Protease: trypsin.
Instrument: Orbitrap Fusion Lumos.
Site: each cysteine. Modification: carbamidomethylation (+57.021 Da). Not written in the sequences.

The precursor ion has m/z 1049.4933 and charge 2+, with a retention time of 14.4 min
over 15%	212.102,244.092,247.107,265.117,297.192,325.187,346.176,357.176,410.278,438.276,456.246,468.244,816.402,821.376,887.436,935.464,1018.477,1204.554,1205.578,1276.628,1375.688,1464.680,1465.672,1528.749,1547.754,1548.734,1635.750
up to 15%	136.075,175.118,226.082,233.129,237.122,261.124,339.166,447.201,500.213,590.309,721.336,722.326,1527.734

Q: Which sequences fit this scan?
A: YTVVGNPYWMAPEMINGR - very high, 99%

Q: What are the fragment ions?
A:
175.118,y1
590.309,y5
816.402,y7
887.436,y8
1018.477,y9
1204.554,y10
1464.680,y12
1635.750,y14
265.117,b2
247.107,b2-H2O
346.176,b3-H2O
237.122,a2
212.102,internal NP
233.129,internal PY-CO
261.124,internal PY
447.201,internal PYW
136.075,Y immonium
1465.672,y12 M+1

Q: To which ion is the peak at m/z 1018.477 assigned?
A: m/z 1018.477 is identified as y9, representing the last 9 residues (MAPEMINGR), charge 1+.

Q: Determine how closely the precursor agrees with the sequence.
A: By calculation the m/z is 1049.4979, which means an error of -4.4 ppm.

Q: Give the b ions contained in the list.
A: b2.